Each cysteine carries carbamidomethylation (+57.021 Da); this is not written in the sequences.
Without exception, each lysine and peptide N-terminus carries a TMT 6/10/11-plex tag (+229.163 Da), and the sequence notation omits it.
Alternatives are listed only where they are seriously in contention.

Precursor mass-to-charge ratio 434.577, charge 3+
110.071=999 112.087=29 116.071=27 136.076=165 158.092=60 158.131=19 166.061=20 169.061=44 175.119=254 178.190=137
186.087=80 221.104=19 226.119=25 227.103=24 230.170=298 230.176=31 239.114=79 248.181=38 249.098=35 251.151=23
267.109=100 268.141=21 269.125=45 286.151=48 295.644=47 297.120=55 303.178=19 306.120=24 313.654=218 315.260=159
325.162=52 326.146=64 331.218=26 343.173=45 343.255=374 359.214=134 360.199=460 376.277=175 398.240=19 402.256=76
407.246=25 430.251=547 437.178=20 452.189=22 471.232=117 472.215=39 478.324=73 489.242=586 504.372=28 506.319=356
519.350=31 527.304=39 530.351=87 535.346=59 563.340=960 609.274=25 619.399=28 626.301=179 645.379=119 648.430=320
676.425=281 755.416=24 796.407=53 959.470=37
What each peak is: 175.119 y1+, 303.178 y2+, 360.199 y3+, 489.242 y4+, 626.301 y5+, 313.654 y5++, 796.407 y7+, 959.470 y8+, 343.255 b1+, 506.319 b2+, 563.340 b3+, 676.425 b4+, 407.246 b5++, 158.092 y1-NH3+, 286.151 y2-NH3+, 343.173 y3-NH3+, 471.232 y4-H2O+, 472.215 y4-NH3+, 609.274 y5-NH3+, 398.240 b5-H2O++, 315.260 a1+, 478.324 a2+, 535.346 a3+, 648.430 a4+, 186.087 internal GQ, 239.114 internal HE-CO, 249.098 internal HE-H2O, 251.151 internal LH, 267.109 internal HE, 452.189 internal HEGQ, 110.071 immonium H, 112.087 immonium R-NH3, 136.076 immonium Y, 230.170 tag ion
Matches:
1. LYGLHEGQR, high
Molecular formula: C55[13C]4H93N16[15N]O16
Cleavages seen: 8 of 8
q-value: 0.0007
Taxon: Homo sapiens
Residues whose order the peaks leave open: none

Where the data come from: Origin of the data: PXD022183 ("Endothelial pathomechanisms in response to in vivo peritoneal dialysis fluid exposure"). The sample material stems from Homo sapiens. enzyme=trypsin. Acquisition details: instrument Q Exactive, fragmentation HCD.